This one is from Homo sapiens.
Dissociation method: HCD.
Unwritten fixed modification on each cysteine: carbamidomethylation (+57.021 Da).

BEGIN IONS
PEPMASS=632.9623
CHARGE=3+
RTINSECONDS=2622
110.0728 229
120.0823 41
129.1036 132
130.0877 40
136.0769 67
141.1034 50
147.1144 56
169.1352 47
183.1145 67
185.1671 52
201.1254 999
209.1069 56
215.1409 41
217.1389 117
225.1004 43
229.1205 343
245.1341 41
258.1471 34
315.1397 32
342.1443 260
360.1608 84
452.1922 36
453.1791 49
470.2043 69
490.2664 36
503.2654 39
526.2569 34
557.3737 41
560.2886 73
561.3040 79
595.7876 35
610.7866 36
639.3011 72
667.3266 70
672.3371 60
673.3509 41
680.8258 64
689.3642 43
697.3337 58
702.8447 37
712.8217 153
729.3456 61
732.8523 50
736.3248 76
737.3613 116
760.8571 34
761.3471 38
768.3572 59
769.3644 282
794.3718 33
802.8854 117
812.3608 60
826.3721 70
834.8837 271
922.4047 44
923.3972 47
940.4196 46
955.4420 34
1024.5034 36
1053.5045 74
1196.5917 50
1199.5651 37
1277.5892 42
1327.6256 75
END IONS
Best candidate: DLMLM[Oxidation]SHLQDNIQHAD - secure
Mods: oxidation on M5
Molecular formula: C78H125N23O28S2
Calculated mass: 1895.8506 Da
Mass error: +7.6 ppm
Cleavages seen: 11 of 15
Precursor neutral mass: 1895.865 Da
Order not fixed by the main ion series: D1-L2, N11-I12, H14-D16
Identified fragments: 342.14 [y3] | 470.20 [y4] | 697.33 [y6] | 812.36 [y7] | 940.42 [y8] | 1053.50 [y9] | 595.79 [y10²⁺] | 1277.59 [y11] | 639.30 [y11²⁺] | 712.82 [y12²⁺] | 769.36 [y13²⁺] | 834.88 [y14²⁺] | 229.12 [b2] | 360.16 [b3] | 452.19 [y4-H2O] | 453.18 [y4-NH3] | 922.40 [y8-H2O] | 923.40 [y8-NH3] | 680.83 [y12-CH4SO²⁺] | 737.36 [y13-CH4SO²⁺] | 760.86 [y13-NH3²⁺] | 802.89 [y14-CH4SO²⁺] | 826.37 [b7-H2O] | 201.13 [a2] | 209.11 [int(HA)] | 217.14 [int(LM-CO)] | 225.10 [int(SH)] | 245.13 [int(LM)] | 110.07 [imm H]